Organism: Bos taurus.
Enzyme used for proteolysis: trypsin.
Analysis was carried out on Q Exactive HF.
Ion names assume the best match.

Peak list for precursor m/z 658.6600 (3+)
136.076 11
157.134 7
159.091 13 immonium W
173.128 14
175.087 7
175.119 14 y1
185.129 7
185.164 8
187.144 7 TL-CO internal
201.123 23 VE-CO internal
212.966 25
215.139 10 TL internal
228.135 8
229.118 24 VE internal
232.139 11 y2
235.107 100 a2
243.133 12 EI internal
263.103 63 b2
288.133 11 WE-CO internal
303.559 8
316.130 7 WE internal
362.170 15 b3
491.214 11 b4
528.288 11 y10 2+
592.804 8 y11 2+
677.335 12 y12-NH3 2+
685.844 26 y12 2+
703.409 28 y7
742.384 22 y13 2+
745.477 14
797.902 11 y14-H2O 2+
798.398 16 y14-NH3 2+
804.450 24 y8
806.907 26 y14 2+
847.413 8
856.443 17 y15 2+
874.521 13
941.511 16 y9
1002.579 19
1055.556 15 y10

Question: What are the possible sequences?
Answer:
1) DFVEIWENHTSGTLLGR, 99%

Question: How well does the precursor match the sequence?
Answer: Error in ppm: -3.1 (calculated m/z 658.6620).

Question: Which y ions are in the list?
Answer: y1, y2, y7, y8, y9, y10, y11, y12, y13, y14 and y15.

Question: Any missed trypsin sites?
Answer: Missed cleavages: none.